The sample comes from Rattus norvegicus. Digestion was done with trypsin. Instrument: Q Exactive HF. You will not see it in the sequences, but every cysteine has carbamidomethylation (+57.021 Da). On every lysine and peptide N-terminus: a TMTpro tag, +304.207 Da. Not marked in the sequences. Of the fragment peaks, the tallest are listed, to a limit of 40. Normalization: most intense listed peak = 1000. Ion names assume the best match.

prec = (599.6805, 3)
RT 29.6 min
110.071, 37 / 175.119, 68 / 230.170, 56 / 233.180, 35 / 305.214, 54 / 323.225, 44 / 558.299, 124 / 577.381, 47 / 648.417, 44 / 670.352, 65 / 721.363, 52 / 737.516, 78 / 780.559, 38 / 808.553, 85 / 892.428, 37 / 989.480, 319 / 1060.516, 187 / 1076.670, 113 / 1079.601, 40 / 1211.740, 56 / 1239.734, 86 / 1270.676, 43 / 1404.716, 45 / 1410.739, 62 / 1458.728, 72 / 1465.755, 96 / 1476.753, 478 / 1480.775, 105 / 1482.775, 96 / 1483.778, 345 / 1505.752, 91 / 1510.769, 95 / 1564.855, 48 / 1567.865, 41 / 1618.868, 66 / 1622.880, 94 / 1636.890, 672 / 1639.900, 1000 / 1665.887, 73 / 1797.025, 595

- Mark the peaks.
  175.12 (y_1 +R); 558.30 (y_6); 721.36 (y_7 +Y); 892.43 (y_9 +GN); 989.48 (y_10 +P); 1060.52 (y_11 +A); 737.52 (b_1 +K); 808.55 (b_2 +A); 1076.67 (b_5 +PGN); 1239.73 (b_6 +Y); 780.56 (a_2); 1211.74 (a_6); 1797.03 (prec); 305.21 (intact tag)

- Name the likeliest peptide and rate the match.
  KAPGNYPSAAGR 99%